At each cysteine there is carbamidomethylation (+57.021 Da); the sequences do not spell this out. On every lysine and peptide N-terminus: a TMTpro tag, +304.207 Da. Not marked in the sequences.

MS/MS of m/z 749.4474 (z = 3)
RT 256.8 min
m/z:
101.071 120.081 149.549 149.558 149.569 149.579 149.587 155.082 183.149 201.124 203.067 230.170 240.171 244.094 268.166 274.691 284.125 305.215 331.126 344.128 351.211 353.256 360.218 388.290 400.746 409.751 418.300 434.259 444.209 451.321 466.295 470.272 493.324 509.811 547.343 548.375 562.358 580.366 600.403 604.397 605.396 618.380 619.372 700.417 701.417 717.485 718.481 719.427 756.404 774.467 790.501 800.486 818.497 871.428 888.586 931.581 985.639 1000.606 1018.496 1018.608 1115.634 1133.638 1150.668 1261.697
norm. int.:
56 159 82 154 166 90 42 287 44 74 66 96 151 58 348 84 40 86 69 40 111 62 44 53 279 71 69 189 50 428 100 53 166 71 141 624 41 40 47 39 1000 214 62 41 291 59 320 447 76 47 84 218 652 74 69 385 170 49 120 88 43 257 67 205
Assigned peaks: y(1) +K at 451.321, y(2) +P at 548.375, y(2)^2 at 274.691, y(3) +G at 605.396, y(4) +L at 718.481, y(6) +GL at 888.586, y(7) +P at 985.639, y(7)^2 at 493.324, b(1) +E at 434.259, b(2) +L at 547.343, b(3) +A at 618.380, b(4) +T at 719.427, b(5) +V at 818.497, b(6) +L at 931.581, b(7) +S at 1018.608, b(8) +D at 1133.638, b(9) +Q at 1261.697, b(4)-18 at 701.417, b(5)-18 at 800.486, b(7)-18 at 1000.606, b(8)-18 at 1115.634, a(5) at 790.501, internal-PG at 155.082, internal-TV at 201.124, internal-SD at 203.067, internal-DQ at 244.094, internal-PGL at 268.166, internal-SDQ at 331.126, internal-LSDQ at 444.209, immonium Q at 101.071, cleaved tag at 305.215
Proposed peptides:
* ELATVLSDQPGLLGPK 0.99
Formula: C89[13C]14H174N20[15N]4O30
Monoisotopic mass: 2245.3179 Da
Backbone bonds with an ion: 14 of 15
Protein: Nck-associated protein 1 (Nckap1, P28660)
Protein's organism: Mus musculus

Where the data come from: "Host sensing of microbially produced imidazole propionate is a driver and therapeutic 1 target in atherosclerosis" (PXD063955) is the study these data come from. The sample originates from Mus musculus. Digestion of the proteins employed trypsin. Instrument used: Orbitrap Fusion. Fragmentation used: HCD.